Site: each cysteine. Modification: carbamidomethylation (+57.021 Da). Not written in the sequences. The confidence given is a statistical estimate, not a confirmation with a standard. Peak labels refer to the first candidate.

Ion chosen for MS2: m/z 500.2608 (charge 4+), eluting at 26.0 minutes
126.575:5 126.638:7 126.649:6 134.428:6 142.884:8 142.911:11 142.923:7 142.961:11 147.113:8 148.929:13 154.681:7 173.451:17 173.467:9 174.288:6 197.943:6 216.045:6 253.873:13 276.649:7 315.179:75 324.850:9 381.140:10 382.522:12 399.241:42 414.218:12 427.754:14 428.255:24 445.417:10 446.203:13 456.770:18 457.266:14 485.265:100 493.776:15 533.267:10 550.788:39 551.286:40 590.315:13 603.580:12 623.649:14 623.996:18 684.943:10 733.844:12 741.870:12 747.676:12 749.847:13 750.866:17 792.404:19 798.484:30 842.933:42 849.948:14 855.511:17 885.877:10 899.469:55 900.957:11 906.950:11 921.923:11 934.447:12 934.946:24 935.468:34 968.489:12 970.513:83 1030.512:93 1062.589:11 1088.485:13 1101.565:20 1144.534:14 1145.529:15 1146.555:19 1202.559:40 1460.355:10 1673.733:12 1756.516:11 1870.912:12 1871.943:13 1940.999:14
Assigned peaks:
ion	m/z
y1 +K	147.11
z3 +SPK	315.18
z7++	399.24
z8++ +G	427.75
z9++ +D	485.27
z10++ +M	550.79
c10	899.47
c11 +M	1030.51
c12 +D	1145.53
c13 +G	1202.56
c16++ +KPR	792.40
c17++ +T	842.93
c19+++ +SP	623.65
z7+H	798.48
z8+H	855.51
c12-H	1144.53
z10++ isotope	551.29
Peptide matches:
1) [+42.0106]-AATASPGAGRMDGKPRTSPK (confidence 0.90)
Modifications: acetylation on the N-terminus
Chemical formula: C82H140N28O28S
Calculated monoisotopic mass: 1997.0113 Da
Matched intensity: 46%
Bonds covered: 7 of 19
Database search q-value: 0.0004

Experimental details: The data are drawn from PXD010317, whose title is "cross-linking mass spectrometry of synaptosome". The analysed material came from Mus musculus. The proteins had been digested by trypsin. Fragmentation was carried out by ETD, with LTQ Orbitrap Elite as the instrument.